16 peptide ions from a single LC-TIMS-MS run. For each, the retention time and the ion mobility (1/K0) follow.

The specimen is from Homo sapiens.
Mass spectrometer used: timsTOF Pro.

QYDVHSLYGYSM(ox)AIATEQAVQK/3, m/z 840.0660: 65.8 min, 1/K0 1.064
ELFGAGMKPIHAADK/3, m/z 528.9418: 40.5 min, 1/K0 0.812
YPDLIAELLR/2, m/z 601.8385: 94.8 min, 1/K0 0.934
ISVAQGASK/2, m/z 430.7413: 17.0 min, 1/K0 0.768
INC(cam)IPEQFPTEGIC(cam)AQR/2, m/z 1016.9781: 62.3 min, 1/K0 1.164
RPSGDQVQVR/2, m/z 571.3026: 13.5 min, 1/K0 0.875
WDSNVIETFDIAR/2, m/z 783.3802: 80.0 min, 1/K0 1.030
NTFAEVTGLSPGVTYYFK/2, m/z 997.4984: 83.6 min, 1/K0 1.159
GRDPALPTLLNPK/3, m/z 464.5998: 51.6 min, 1/K0 0.809
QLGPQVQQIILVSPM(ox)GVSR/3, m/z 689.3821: 74.9 min, 1/K0 0.949
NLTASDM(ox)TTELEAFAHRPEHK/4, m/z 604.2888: 45.1 min, 1/K0 0.875
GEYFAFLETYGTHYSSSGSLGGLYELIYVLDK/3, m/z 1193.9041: 108.8 min, 1/K0 1.126
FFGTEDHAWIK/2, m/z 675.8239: 53.3 min, 1/K0 0.992
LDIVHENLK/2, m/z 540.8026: 50.5 min, 1/K0 0.887
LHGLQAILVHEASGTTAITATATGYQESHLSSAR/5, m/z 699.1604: 66.9 min, 1/K0 0.976
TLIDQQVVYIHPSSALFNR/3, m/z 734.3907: 74.3 min, 1/K0 0.981